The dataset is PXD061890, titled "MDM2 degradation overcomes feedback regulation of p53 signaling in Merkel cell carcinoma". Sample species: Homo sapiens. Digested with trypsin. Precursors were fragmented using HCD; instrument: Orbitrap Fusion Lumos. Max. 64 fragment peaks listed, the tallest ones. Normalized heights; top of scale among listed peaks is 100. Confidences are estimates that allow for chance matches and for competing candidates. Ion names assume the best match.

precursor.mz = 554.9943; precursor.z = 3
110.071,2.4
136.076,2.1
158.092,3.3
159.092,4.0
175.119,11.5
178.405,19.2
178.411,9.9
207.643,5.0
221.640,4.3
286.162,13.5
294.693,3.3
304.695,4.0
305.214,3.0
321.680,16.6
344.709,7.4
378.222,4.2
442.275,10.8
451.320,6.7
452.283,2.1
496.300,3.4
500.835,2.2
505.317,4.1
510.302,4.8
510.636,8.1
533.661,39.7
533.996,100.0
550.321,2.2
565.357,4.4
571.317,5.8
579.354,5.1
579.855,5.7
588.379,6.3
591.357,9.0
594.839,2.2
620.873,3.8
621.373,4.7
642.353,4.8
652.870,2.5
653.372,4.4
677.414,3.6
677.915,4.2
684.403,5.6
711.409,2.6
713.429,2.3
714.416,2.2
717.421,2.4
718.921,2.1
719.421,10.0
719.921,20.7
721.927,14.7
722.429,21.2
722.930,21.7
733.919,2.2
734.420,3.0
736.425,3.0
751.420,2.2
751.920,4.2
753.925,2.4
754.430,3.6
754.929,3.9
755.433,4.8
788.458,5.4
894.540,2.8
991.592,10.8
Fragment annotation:
175.12  y1
452.28  b1
304.70  b2²⁺
579.35  b7²⁺
652.87  b8²⁺
158.09  y1-NH3
442.28  y4-CH4SO
571.32  y5-CH4SO
684.40  y6-CH4SO
894.54  y8-CH4SO
991.59  y9-CH4SO
591.36  b2-NH3
344.71  b3-NH3²⁺
736.43  b10-NH3²⁺
533.66  precursor-CH4SO³⁺
305.21  whole tag
579.86  b7²⁺+i
Top candidate: [TMTpro]-FRPPLLEM[Oxidation]LAR [fairly confident]
Chemical formula: C70[13C]7H128N18[15N]2O18S; Monoisotopic mass: 1661.9612 Da; Matched intensity: 25%; Backbone bonds with an ion: 5 of 10; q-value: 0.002; Protein: WD repeat-containing protein 7 (WDR7, Q9Y4E6); Protein positions: 1004-1014; Species: Homo sapiens; Order not fixed by the main ion series: P3-E7, L9-A10